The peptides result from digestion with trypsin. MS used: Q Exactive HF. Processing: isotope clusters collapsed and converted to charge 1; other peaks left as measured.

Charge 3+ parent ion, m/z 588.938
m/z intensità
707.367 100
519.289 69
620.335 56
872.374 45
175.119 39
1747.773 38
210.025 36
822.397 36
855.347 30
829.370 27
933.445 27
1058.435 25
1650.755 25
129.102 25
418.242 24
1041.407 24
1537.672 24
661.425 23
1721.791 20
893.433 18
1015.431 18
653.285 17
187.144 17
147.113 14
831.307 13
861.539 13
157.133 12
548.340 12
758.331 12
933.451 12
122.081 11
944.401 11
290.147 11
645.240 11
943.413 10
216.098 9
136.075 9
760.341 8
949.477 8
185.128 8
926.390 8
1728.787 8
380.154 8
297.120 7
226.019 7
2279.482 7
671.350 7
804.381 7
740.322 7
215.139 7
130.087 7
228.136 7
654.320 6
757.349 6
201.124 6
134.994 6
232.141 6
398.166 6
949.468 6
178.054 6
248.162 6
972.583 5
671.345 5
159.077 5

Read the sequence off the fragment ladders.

Given a precursor m/z of 588.938 and a charge of 3+, the neutral mass equals 1763.792 Da.

y ladder from the C-terminus, baseline water + proton = 19.018:
y1 175.119: +156.101 = R
y2 290.147: +115.028 = D
y3 418.242: +128.095 = K
y4 519.289: +101.047 = T
y5 620.335: +101.046 = T
y6 707.367: +87.032 = S
y7 822.397: +115.030 = D
y8 893.433: +71.036 = A
y(n) 1537.672: +644.239 = an unread stretch
y(n) 1650.755: +113.083 = L/I
What is left from the last y ion to MH+: 114.04 = a gap consistent with N, or G + G

b fragments, read from the N-terminus, starting with one proton (1.007):
b2 228.136: +227.129 = maybe A + R, or L/I + N, or Q + V; order not shown
b(n) 757.349: +529.213 = an unread stretch
b(n) 872.374: +115.025 = D
b(n) 943.413: +71.039 = A
b(n) 1058.435: +115.022 = D

What the steps support is (114.04 Da)L(529.213 Da)DADSTTKDR; they leave the rest open. Mass does not tell L from I, so L stands for either.

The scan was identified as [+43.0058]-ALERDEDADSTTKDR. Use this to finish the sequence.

[+43.0058]-A weighs 114.043, for the gap of 114.04.
ERDE weighs 529.213, for the gap of 529.213.
Whole peptide: calculated 1763.792 Da, measured 1763.792.

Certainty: 85%
Peak assignments: y6 = 707.37; y4 = 519.29; y5 = 620.34; b7 = 872.37; y1 = 175.12; y7 = 822.40; b7-17 = 855.35; b9 = 1058.44; y14 = 1650.76; y3 = 418.24; b9-17 = 1041.41; y13 = 1537.67; y8 = 893.43; y2 = 290.15; b8 = 943.41; y13-18^2+ = 760.34; b8-17 = 926.39; y7-18 = 804.38; b6-17 = 740.32; b2 = 228.14; b6 = 757.35